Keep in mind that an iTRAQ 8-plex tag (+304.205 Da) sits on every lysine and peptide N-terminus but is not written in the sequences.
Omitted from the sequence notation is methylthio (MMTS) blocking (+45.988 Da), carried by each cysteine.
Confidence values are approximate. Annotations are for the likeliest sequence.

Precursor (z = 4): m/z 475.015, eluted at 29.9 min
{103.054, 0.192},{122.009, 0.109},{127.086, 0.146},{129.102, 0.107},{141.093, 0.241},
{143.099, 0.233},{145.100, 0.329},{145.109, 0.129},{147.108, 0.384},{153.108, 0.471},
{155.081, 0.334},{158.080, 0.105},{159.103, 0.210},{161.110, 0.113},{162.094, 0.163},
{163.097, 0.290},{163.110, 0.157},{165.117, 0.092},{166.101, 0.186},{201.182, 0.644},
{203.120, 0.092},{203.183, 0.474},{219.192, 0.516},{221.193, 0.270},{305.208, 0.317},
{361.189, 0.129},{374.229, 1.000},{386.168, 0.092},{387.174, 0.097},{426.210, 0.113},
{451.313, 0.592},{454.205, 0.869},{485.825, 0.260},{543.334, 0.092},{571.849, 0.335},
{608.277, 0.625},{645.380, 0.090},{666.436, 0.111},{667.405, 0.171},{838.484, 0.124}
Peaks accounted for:
305.208,cleaved tag
426.210,a1
451.313,y1
454.205,b1
485.825,y3^2+
543.334,y4^2+
571.849,y5^2+
608.277,b3
645.380,y6^2+
Top hit: CPGFGDSKK
Match confidence: 0.99
PTMs: only the fixed ones | Molecular formula: C62[13C]21H137N20[15N]3O22S2 | Bonds covered: 6 of 8 | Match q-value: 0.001

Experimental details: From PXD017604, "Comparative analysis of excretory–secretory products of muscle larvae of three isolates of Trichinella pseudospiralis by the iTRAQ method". The sample comes from Trichinella pseudospiralis. ES proteins digested enzymatically, labelled with iTRAQ (113/117 USA, 114/118 AUS, 115/119 RUS), pooled and fractionated; LC-MS/MS on Q Exactive. Recorded for this sample: material: excretory-secretory products of muscle larvae; time: muscle larva stage; isolates mixed: USA, Australia, Russia (2 channels each). Peptides were produced with trypsin as the protease. MS/MS acquired on Q Exactive.